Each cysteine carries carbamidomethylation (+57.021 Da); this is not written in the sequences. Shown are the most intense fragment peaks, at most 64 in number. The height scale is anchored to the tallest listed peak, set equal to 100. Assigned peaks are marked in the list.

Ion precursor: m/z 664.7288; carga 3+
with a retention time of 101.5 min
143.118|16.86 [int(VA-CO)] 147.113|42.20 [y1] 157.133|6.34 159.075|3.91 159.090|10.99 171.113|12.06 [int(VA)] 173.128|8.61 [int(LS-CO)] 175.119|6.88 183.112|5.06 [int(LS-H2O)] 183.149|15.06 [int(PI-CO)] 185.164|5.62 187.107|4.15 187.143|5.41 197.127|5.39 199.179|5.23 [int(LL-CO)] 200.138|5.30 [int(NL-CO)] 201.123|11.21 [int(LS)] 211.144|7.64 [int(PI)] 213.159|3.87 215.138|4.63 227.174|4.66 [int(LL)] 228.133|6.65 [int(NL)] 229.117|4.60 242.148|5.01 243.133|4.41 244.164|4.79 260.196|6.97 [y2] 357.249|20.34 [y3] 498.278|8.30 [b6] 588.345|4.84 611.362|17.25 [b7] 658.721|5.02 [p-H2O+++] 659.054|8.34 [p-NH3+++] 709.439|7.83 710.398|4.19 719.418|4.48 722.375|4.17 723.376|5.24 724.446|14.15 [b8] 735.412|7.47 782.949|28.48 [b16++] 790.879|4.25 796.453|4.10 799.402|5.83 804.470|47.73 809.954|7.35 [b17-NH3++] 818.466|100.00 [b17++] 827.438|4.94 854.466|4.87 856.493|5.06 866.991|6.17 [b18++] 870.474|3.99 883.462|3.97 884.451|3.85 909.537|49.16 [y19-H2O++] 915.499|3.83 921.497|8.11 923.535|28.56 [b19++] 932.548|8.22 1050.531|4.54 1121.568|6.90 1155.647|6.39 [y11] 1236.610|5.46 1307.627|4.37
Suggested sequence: RGGGVALLLSNLREAGAPIK (90%)
Mods: none | Molecular formula: C87H154N28O25 | Calculated mass: 1991.1640 Da | Precursor error: +0.3 ppm | Share of listed intensity explained: 65% | Residues the ladder does not order: R1-A6, S10-G16

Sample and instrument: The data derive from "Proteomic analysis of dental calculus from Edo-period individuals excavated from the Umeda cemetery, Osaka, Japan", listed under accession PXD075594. Sample details: organism: Homo sapiens; material: dental calculus (archaeological). Proteins were digested with trypsin. Which instrument and fragmentation? Q Exactive Plus and HCD.